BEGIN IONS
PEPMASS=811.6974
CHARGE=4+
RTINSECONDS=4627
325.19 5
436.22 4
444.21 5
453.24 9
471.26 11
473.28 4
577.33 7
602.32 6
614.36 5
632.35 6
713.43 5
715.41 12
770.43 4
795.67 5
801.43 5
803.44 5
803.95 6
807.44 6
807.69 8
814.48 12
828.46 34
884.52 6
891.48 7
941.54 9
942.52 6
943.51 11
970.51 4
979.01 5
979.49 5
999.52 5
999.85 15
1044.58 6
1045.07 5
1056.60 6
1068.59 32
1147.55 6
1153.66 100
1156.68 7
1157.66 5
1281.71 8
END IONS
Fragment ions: 828.46 -> y7, 941.54 -> y8, 807.69 -> p-NH3++++ isotope, 1156.68 -> y10, 891.48 -> b7, 807.44 -> p-NH3++++, 1044.58 -> y19++, 979.01 -> b17-H2O++, 979.49 -> b17-NH3++
Sequence: QVERHLQHQLGGFLETTLSKLPNLESLR (60%)
Precursor neutral mass: 3242.760 Da

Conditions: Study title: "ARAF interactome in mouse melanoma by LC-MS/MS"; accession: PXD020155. Sample: Mus musculus. Conditions of this sample: strain: NRAS-mutated mouse melanoma cells; material: cultured melanoma cells; medium: HAM F-12 with 10% fetal bovine serum; extract: anti-ARAF immunoprecipitation, on-bead tryptic digest. The digest was prepared with trypsin. Measured on Q Exactive HF-X (HCD).